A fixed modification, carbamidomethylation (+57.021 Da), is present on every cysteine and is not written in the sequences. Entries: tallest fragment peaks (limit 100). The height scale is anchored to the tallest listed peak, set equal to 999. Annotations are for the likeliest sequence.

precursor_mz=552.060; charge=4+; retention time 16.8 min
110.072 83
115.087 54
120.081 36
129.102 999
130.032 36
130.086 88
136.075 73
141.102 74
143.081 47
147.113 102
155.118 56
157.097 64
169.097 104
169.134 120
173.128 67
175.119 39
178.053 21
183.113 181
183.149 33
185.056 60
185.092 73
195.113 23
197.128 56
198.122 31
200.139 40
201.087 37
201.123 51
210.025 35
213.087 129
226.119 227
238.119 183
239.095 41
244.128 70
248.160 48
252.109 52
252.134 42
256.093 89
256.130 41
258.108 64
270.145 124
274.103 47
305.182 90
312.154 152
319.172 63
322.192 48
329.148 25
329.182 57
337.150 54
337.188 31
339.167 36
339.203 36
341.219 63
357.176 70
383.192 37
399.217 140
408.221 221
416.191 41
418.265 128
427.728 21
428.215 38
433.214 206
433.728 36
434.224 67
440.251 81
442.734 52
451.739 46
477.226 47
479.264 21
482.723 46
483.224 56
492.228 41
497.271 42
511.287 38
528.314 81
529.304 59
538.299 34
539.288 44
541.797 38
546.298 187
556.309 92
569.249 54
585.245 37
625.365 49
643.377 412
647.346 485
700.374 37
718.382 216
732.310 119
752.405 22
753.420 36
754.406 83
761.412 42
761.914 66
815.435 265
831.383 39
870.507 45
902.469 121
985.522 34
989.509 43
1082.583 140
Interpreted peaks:
ion	m/z
y1-H2O	129.102
y1-NH3	130.086
y1	147.113
b2-NH3	183.113
b2	200.139
y4-NH3 2+	201.123
y2	248.160
int(AEG)	258.108
b6-NH3 2+	270.145
y3	305.182
int(PVD)	312.154
y6 2+	322.192
int(AAEG)	329.148
int(PQL)	339.203
int(AEGV)	357.176
b4-NH3	383.192
y4	418.265
int(KPVD)	440.251
int(PQLGT)	497.271
y5-H2O	528.314
b6-H2O	538.299
y10 2+	541.797
b6	556.309
y6-H2O	625.365
y6	643.377
y14-H2O 2+	752.405
y7-H2O	753.420
y7-NH3	754.406
y14 2+	761.412
y14 2+ 13C	761.914
y8	870.507
y9	985.522
y10	1082.583
Likeliest peptide: KAAEGVKPVDKPDVQPQLGTK 98%
Modified residues: none
Chemical formula: C97H165N27O31
Bonds covered: 11 of 20
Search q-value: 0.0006
Precursor neutral mass: 2204.211 Da
Order taken from the database: K1-A2, A3-V6, P8-K11, V14-Q15, P16-Q17

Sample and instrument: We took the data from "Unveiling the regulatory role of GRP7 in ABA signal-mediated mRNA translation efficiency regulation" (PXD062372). The origin of the sample is Arabidopsis thaliana. The sample: material: seedlings, 3 days old; strain: Col-0; genotype: pACTIN2::FLAG-eL18y transgenic; extract: anti-FLAG immunoprecipitate; method: in-gel digest, nanoLC-MS/MS Q Exactive. Proteins were proteolysed with trypsin. Tandem mass spectra were obtained by HCD.